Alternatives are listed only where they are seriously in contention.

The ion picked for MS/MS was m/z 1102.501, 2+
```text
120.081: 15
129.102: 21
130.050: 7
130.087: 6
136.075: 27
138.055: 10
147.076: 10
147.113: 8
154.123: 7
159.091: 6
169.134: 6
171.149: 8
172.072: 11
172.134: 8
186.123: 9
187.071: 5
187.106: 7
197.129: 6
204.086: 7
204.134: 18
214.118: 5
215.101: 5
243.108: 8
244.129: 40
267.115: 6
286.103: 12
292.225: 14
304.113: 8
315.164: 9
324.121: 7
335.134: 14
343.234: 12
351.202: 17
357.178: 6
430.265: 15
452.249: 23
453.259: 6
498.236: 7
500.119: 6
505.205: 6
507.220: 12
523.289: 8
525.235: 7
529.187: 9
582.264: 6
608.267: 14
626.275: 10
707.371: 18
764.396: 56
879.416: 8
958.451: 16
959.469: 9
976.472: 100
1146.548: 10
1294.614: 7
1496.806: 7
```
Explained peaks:
m/z 120.081: imm F
m/z 129.102: y1-H2O
m/z 130.087: y1-NH3
m/z 147.113: y1
m/z 172.072: int. GN
m/z 186.123: y2-H2O
m/z 187.071: int. DA
m/z 187.106: y2-NH3
m/z 204.134: y2
m/z 243.108: int. AGN
m/z 286.103: b3-H2O
m/z 304.113: b3
m/z 351.202: y3
m/z 357.178: int. PSAT
m/z 452.249: y4
m/z 523.289: y5
m/z 529.187: b6-NH3
m/z 707.371: y7
m/z 764.396: y8
m/z 879.416: y9
m/z 976.472: y10
Putative peptide: STDAGNFAM[Oxidation]FGIPDGPSATFGK (fairly high, 90%)
PTMs: oxidation on M9 | Chemical formula: C97H142N24O33S | Calculated mass: 2202.9892 Da | Bond coverage: 10 of 21 | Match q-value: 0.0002 | Measured neutral mass: 2202.987 Da | Order taken from the database: S1-D3, A4-I12, P16-S17

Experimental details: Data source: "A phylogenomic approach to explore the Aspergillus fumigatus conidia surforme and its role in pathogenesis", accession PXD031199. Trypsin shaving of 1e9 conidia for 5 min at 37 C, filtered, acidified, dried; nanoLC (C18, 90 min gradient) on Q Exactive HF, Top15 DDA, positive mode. Recorded for this sample: material: conidial surface peptides (trypsin shaving); medium: potato dextrose agar. The proteins underwent trypsin digestion. Acquisition instrument: Q Exactive HF.